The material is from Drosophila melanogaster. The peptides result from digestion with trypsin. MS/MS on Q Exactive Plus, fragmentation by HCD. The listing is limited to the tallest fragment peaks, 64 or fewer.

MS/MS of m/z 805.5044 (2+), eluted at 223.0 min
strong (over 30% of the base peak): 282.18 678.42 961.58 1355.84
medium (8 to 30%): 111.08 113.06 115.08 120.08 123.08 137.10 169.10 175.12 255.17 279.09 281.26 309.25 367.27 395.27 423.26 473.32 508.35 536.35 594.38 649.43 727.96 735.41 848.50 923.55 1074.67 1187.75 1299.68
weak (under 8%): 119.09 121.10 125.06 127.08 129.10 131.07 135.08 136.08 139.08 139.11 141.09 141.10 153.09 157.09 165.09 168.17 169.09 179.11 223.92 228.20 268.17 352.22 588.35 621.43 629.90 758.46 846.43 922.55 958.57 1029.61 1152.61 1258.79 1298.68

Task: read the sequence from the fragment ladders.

Precursor at m/z 805.5044 and 2+, hence neutral mass 1608.994 Da.

y series from the C-terminal end, starting value H2O + H+ (19.018):
y1 175.12: +156.10 = R
y ion 473.32: +298.20 = a gap, left open
y ion 588.35: +115.03 = D
y ion 735.41: +147.06 = F
y ion 848.50: +113.09 = L/I
y ion 961.58: +113.08 = L/I
y ion 1074.67: +113.09 = L/I
y ion 1187.75: +113.08 = L/I
y ion 1258.79: +71.04 = A
y ion 1355.84: +97.05 = P
Last y ion to whole peptide (MH+): 254.16 = a gap, left open

b series, read from the N-terminus, starting from a proton (1.007):
b ion 255.17: +254.16 = a gap, left open
b ion 352.22: +97.05 = P
b ion 423.26: +71.04 = A
b ion 536.35: +113.09 = L/I
b ion 649.43: +113.08 = L/I

The steps fix <254.16>PALLLLFD<298.20>R, where a mass stands for residues that they leave open. Mass does not tell L from I, so L stands for either.

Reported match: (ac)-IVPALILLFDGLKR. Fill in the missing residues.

254.16: (ac)-IV, 254.163 by calculation
298.20: GLK, 298.200 by calculation
The whole peptide comes to 1608.997 Da, against 1608.994 measured.

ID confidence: probable, 85%
Explained peaks:
| m/z | ion |
|---|---|
| 120.08 | immonium F |
| 141.10 | int. PA-CO |
| 169.10 | int. PA |
| 175.12 | y(1) |
| 255.17 | b(2) |
| 268.17 | int. VPA |
| 282.18 | int. PAL |
| 352.22 | b(3) |
| 395.27 | a(4) |
| 423.26 | b(4) |
| 473.32 | y(4) |
| 508.35 | a(5) |
| 536.35 | b(5) |
| 588.35 | y(5) |
| 594.38 | y(10)^2+ |
| 621.43 | a(6) |
| 629.90 | y(11)^2+ |
| 649.43 | b(6) |
| 678.42 | y(12)^2+ |
| 727.96 | y(13)^2+ |
| 735.41 | y(6) |
| 848.50 | y(7) |
| 961.58 | y(8) |
| 1074.67 | y(9) |
| 1187.75 | y(10) |
| 1258.79 | y(11) |
| 1355.84 | y(12) |